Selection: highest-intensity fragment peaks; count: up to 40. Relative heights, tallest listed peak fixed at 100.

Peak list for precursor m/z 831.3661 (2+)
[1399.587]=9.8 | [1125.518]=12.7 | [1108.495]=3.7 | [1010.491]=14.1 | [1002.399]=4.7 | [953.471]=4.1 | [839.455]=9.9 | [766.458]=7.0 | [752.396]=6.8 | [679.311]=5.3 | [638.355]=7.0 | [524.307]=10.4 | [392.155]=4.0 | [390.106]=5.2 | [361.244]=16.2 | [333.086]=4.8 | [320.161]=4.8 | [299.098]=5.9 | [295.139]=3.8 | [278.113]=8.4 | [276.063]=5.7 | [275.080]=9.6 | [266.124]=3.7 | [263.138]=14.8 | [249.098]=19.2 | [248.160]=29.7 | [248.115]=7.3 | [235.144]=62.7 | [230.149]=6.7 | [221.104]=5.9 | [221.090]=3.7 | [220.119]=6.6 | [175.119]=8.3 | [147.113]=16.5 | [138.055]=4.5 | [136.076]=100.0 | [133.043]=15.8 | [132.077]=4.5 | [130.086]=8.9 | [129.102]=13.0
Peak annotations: 147.113 is y1 +K | 248.160 is y2 +T | 361.244 is y3 +L | 524.307 is y4 +Y | 638.355 is y5 +N | 752.396 is y6 +N | 953.471 is y8 +NS | 1010.491 is y9 +G | 1125.518 is y10 +D | 1399.587 is y13 +GGC(+57.02) | 263.138 is b2 +VY | 320.161 is b3 +G | 129.102 is y1-H2O | 130.086 is y1-NH3 | 230.149 is y2-H2O | 1108.495 is y10-NH3 | 235.144 is a2 | 221.090 is int(YG) | 275.080 is int(GGC(+57.02)) | 276.063 is int(C(+57.02)D) | 278.113 is int(NY) | 333.086 is int(GC(+57.02)D) | 390.106 is int(GGC(+57.02)D) | 392.155 is int(NNY) | 133.043 is immonium C(cam) | 136.076 is immonium Y
Top candidate: VYGGC(+57.02)DGNSNNYLTK
Probability correct: 99%
Precursor error: +1.5 ppm | Share of listed intensity explained: 80% | Cleavages seen: 11 of 14 | Organism: Homo sapiens | Observed mass: 1660.718 Da | Termini: one end was not made by the enzyme | Order not shown by the fragments: V1-Y2, G4-C5, N8-S9

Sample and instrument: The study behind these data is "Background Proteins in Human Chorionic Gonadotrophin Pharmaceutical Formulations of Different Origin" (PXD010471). The sample analysed here came from Homo sapiens. Enzymatic digestion was performed using trypsin. Instrument: Q Exactive (fragmentation by HCD).